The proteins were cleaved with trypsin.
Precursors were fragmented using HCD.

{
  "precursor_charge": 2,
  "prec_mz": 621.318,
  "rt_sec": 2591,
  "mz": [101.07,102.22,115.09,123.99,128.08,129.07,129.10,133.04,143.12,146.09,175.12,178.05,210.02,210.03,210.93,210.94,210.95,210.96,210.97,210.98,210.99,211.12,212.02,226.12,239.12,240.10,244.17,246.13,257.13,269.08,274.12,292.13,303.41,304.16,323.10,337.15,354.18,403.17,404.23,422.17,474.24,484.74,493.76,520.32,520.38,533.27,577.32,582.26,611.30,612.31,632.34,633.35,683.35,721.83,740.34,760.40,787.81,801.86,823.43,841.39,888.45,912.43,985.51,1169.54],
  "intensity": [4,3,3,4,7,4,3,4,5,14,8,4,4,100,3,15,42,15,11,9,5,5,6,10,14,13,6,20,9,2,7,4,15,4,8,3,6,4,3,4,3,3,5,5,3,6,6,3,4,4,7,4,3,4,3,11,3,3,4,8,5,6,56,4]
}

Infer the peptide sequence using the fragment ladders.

The precursor has m/z 621.318 and charge 2+, which gives a neutral mass of 1240.621 Da.

We read the y series from the C-terminus, starting from water plus a proton (19.018):
y1 175.12: +156.10 = R
y3 404.23: +229.11 = possibly Q + T
y4 533.27: +129.04 = E
y5 632.34: +99.07 = V
y6 760.40: +128.06 = Q
y7 888.45: +128.05 = Q
y8 985.51: +97.06 = P
Delta mass, final y ion to intact peptide (MH+): 256.12 = possibly Q + Q

b ladder (N-terminus first), start = proton (1.007):
b2 257.13: +256.12 = possibly Q + Q
b3 354.18: +97.05 = P

Combined: (256.12 Da)PQQVE(229.11 Da)R. These steps give only the mass of each gap.

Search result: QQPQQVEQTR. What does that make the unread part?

The gap of 256.12 is QQ, calculated 256.117.
The gap of 229.11 is QT, calculated 229.106.
The peptide's calculated mass is 1240.616 Da.

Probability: 0.99
Ion assignments: a1 = 101.07 | y1 = 175.12 | b2-18 = 239.12 | b2-17 = 240.10 | b2 = 257.13 | b3-17 = 337.15 | b3 = 354.18 | y3 = 404.23 | y8-17^2 = 484.74 | y4 = 533.27 | p-18^2 = 612.31 | y5 = 632.34 | y6 = 760.40 | y7 = 888.45 | y8 = 985.51